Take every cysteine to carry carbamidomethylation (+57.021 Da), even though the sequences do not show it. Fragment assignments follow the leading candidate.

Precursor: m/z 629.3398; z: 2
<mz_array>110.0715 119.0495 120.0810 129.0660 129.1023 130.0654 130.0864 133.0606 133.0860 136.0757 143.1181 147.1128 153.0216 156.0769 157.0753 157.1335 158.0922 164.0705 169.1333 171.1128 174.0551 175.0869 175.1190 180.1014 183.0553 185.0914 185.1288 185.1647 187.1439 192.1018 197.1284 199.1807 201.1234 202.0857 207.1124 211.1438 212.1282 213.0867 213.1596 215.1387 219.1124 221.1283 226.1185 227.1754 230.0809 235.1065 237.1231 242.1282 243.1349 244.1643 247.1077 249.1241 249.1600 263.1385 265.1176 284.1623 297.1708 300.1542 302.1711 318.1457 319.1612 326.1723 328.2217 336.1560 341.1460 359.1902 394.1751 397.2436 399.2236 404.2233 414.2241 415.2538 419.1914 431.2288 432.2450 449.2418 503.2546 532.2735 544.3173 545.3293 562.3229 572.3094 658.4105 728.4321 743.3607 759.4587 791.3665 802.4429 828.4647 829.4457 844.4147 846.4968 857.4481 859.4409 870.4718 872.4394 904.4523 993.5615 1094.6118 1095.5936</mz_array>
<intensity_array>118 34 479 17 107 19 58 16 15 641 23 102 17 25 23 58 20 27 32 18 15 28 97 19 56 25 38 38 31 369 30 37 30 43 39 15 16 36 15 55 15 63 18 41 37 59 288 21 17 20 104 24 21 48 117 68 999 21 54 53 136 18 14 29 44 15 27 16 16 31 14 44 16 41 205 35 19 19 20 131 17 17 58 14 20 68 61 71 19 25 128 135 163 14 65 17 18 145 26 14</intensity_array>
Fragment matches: 120.08 (imm(F)), 129.10 (y1-H2O), 130.09 (y1-NH3), 136.08 (imm(Y)), 147.11 (y1), 237.12 (a2), 247.11 (b2-H2O), 265.12 (b2), 284.16 (STL-H2O internal), 302.17 (STL internal), 318.15 (TFS-H2O internal), 319.16 (y3), 328.22 (TLI internal), 336.16 (TFS internal), 394.18 (b3-H2O), 399.22 (ILGD internal), 415.25 (STLI internal), 432.25 (y4), 449.24 (FSTL internal), 545.33 (y5), 658.41 (y6), 759.46 (y7), 846.50 (y8), 993.56 (y9), 1094.61 (y10)
Best hit: YTFSTLILGDK
Posterior probability: 99%
Next best: -
Mods: none; Calculated mass: 1256.6653 Da; Precursor mass error: -0.2 ppm; Matched intensity: 45%; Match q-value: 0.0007; Neutral mass: 1256.665 Da

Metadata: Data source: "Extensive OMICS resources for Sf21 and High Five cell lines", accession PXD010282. The study's record names Spodoptera frugiperda and Trichoplusia ni. Recorded for this sample: strain: Sf21; material: cells; extract: tryptic peptides, high pH reversed-phase prefractionated; method: MaxQuant Andromeda peak list, HCD FTMS. Digestion was done with trypsin. Processing: isotope clusters collapsed and converted to charge 1; other peaks left as measured.